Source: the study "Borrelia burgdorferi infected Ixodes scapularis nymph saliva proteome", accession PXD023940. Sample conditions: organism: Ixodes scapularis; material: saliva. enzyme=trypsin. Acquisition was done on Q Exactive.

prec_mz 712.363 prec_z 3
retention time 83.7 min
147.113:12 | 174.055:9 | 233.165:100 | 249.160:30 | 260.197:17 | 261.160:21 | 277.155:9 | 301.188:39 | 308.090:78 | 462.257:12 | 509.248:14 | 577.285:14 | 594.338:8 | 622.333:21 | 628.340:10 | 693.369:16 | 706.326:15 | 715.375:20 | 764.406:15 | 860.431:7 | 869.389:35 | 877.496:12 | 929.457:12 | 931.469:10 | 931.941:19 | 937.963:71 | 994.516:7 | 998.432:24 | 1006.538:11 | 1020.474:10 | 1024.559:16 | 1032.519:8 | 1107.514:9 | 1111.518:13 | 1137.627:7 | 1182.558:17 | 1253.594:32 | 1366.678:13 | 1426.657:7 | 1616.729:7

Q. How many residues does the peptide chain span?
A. 19 residues in total.

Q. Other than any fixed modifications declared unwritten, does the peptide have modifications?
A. No, nothing to report.

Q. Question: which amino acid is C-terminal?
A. K (lysine).

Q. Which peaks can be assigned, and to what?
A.
147.113,y(1) +K
260.197,y(2) +I
462.257,y(4) +SD
577.285,y(5) +D
706.326,y(6) +E
869.389,y(7) +Y
998.432,y(8) +E
1111.518,y(9) +L
1182.558,y(10) +A
1253.594,y(11) +A
1366.678,y(12) +L
937.963,y(17)(2+)
261.160,b(2) +FI
1024.559,b(10)
715.375,b(13)(2+) +LEY
929.457,y(17)-17(2+)
233.165,a(2)

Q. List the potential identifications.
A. FISGLNHLAALEYEDSDIK (99%)

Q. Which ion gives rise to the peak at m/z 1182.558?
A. m/z 1182.558 is due to y(10), that is, the last 10 residues (ALEYEDSDIK), charge 1+.

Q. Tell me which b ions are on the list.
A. b2, b10 and b13.

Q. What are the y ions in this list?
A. y1, y2, y4, y5, y6, y7, y8, y9, y10, y11, y12 and y17.

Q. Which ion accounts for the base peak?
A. mz=233.165; ion=a(2); description=the first 2 residues (FI), charge 1+, minus CO